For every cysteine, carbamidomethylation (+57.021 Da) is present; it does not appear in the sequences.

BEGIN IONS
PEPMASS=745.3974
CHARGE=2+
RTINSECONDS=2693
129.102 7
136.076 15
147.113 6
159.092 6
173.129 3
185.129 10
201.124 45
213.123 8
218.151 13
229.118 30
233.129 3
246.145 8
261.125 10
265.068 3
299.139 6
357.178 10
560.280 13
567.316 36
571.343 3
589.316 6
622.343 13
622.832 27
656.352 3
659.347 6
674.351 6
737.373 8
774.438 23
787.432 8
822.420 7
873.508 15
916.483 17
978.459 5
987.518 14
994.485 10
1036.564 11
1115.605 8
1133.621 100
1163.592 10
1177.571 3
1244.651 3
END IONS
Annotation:
129.102 → y1-H2O
136.076 → Imm-Y
147.113 → y1
201.124 → a2
218.151 → y2
229.118 → b2
233.129 → PY-CO internal
261.125 → PY internal
357.178 → b3
567.316 → y10(2+)
589.316 → y5
622.343 → y11-H2O(2+)
622.832 → y11-NH3(2+)
674.351 → PYVGKE internal
774.438 → y7
873.508 → y8
1036.564 → y9
1115.605 → y10-H2O
1133.621 → y10
1244.651 → y11-NH3
Ranking:
1) DLQPYVGKEIEAK, 99%
Molecular formula: C67H108N16O22; Theoretical neutral mass: 1488.7824 Da; Precursor mass error: -1.5 ppm; Bond coverage: 8 of 12; Residues whose order the peaks leave open: D1-L2, G7-K8, E9-E11

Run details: The peptides come from proteins digested with trypsin. Acquisition details: instrument Q Exactive, fragmentation HCD.